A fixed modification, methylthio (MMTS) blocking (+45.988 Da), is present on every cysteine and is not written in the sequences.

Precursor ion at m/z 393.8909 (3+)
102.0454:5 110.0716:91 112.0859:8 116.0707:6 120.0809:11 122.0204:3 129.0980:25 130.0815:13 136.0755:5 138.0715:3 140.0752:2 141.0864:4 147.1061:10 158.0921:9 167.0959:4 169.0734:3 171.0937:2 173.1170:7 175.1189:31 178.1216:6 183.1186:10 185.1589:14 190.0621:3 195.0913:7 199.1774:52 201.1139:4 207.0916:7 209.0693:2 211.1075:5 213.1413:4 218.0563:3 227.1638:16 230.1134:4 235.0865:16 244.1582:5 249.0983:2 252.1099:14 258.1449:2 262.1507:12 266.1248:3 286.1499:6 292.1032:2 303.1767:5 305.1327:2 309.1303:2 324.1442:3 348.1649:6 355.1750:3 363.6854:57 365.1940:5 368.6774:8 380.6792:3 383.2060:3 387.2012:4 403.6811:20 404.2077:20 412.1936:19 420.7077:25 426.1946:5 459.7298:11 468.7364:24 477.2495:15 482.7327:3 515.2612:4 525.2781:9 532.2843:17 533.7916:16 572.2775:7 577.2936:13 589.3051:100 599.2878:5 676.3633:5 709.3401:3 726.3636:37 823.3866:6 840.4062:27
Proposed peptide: ILLNHGQTQR
Match confidence: 0.99
Close rivals: none found
Elemental formula: C50H86N18O15
Calculated mass: 1178.6520 Da
Backbone bonds with an ion: 8 of 9
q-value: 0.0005
Measured neutral mass: 1178.651 Da
Peak identities: 110.0716 = imm(H), 112.0859 = imm(R-NH3), 158.0921 = y1-NH3, 175.1189 = y1, 199.1774 = a2, 230.1134 = internal-QT, 252.1099 = internal-NH, 286.1499 = y2-NH3, 303.1767 = y2, 309.1303 = internal-NHG, 355.1750 = y6-NH3^2, 363.6854 = y6^2, 365.1940 = internal-LNH, 387.2012 = y3-NH3, 412.1936 = y7-NH3^2, 420.7077 = y7^2, 468.7364 = y8-NH3^2, 477.2495 = y8^2, 515.2612 = y4-NH3, 525.2781 = y9-NH3^2, 532.2843 = y4, 533.7916 = y9^2, 572.2775 = y5-NH3, 589.3051 = y5, 709.3401 = y6-NH3, 726.3636 = y6, 823.3866 = y7-NH3, 840.4062 = y7

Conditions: Biological source: Campylobacter jejuni subsp. jejuni 81116. Experimental condition: strain: 81116; genome: CP000814; material: cells; extract: periplasmic proteins (osmotic shock, TCA precipitation); medium: BHI with 5% fetal bovine serum; time: 16-18 h; setting: microaerobic, 37 °C. Digestion: trypsin. What were the spectra measured on? Q Exactive.